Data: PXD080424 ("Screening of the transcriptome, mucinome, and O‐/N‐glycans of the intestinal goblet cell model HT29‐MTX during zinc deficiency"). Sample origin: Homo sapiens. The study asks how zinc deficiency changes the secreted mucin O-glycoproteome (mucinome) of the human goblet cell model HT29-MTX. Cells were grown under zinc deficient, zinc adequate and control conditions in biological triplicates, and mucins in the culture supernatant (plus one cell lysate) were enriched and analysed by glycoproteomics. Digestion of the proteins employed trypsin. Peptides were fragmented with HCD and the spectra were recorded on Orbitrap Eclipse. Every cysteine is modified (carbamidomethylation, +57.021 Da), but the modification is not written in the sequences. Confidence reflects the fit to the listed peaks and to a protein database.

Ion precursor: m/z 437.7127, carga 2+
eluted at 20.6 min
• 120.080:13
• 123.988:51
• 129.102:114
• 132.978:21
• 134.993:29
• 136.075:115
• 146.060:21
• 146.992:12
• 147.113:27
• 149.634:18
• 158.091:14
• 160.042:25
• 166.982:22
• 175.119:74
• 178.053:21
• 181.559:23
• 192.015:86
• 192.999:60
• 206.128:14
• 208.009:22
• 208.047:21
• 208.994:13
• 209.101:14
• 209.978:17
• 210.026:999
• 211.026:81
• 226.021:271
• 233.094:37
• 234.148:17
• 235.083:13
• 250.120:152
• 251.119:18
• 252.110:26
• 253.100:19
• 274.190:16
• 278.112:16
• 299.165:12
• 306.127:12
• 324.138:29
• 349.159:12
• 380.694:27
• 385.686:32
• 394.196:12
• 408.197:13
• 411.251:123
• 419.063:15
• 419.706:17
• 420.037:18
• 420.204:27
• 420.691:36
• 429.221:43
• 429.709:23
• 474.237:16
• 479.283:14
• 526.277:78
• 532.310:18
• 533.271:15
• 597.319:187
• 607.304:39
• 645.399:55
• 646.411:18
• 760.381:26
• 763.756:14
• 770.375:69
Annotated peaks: 136.08 is imm. Y | 158.09 is y1-NH3 | 175.12 is y1 | 250.12 is a2 | 274.19 is y2 | 278.11 is b2 | 299.17 is y5^2 | 349.16 is b3 | 380.69 is y6^2 | 411.25 is y3 | 526.28 is y4 | 597.32 is y5 | 760.38 is y6
Candidate peptides:
1. NYADHVR - confident, 99%
Modifications: none; Molecular formula: C37H55N13O12; Theoretical neutral mass: 873.4093 Da; Mass error: +1.8 ppm; Matched intensity: 24%; Cleavages seen: 6 of 6; From protein: Oxaloacetate tautomerase FAHD1, mitochondrial (FAHD1, Q6P587); Residues: 23-29; Neutral mass: 873.411 Da; Residues whose order the peaks leave open: none